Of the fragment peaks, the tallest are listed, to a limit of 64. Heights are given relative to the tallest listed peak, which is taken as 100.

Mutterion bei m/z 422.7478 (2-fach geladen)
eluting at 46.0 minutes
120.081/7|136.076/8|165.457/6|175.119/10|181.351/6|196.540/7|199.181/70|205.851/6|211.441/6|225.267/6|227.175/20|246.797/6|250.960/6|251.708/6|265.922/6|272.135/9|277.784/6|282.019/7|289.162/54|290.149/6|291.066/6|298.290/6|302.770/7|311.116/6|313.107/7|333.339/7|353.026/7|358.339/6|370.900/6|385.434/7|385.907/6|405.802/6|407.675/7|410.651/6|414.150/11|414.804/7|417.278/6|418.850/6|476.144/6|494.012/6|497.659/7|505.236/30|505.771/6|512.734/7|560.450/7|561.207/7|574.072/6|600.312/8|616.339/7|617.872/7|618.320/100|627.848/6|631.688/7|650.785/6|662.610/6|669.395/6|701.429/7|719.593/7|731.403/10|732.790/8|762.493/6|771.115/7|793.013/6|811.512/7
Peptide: LILTDNR (prob. 95%)
Formula: C36H65N11O12
Backbone bonds with an ion: 5 of 6
Taxon: Chlamydomonas reinhardtii
Order not shown by the fragments: T4-D5
Peak identities: 175.119 (y1), 199.181 (a2), 227.175 (b2), 272.135 (y2-NH3), 289.162 (y2), 505.236 (y4), 600.312 (y5-H2O), 618.320 (y5), 731.403 (y6)

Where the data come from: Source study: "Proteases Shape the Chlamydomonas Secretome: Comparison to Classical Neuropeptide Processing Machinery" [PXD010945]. Species sampled: Chlamydomonas reinhardtii. Soluble mating secretome separated by SDS-PAGE, gel slices in-gel digested with trypsin; nanoUPLC C18 reversed-phase, 3-35% acetonitrile gradient, Orbitrap Fusion DDA; Mascot search. The sample: material: soluble secretome of mating gametes; extract: SDS-PAGE gel slice, tryptic digest. The enzyme used for digestion was trypsin. MS used: Orbitrap Fusion.